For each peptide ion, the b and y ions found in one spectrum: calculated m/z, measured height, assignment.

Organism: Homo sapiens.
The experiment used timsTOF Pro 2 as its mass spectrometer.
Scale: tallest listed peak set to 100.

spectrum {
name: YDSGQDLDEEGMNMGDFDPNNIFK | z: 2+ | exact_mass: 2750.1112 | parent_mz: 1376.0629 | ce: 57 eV
m/z (Th)	Abund	Annotation
279.098	22	b2
294.181	36	y2
407.265	34	y3
521.308	24	y4
551.210	50	b5
666.237	25	b6
732.404	100	y6
779.321	38	b7
847.431	59	y7
894.348	36	b8
994.499	34	y8
1023.390	28	b9
1109.526	26	y9
1152.433	20	b10
1166.548	18	y10
1209.454	22	b11
1297.588	42	y11
1340.495	20	b12
1411.631	17	y12
1585.578	28	b14
1599.693	12	y14
}

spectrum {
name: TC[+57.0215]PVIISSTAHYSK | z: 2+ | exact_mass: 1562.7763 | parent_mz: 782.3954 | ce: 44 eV
m/z (Th)	Abund	Annotation
359.138	51	b3
397.208	100	y3
458.207	63	b4
534.267	42	y4
571.291	50	b5
684.375	51	b6
706.352	30	y6
793.384	61	y7
880.416	96	y8
993.500	48	y9
1106.584	31	y10
1205.652	27	y11
1302.705	43	y12
}

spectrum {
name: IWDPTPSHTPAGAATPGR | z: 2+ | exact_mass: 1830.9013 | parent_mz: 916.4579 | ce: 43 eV
m/z (Th)	Abund	Annotation
329.193	74	y3
415.198	54	b3
430.241	31	y4
501.278	27	y5
512.250	32	b4
572.315	68	y6
613.298	40	b5
629.337	27	y7
700.374	64	y8
710.351	58	b6
797.426	100	y9
898.474	94	y10
934.442	20	b8
1035.489	8	b9
1035.533	46	y11
1122.565	26	y12
1203.579	43	b11
1219.618	25	y13
1320.666	14	y14
1402.675	17	b14
1417.718	17	y15
}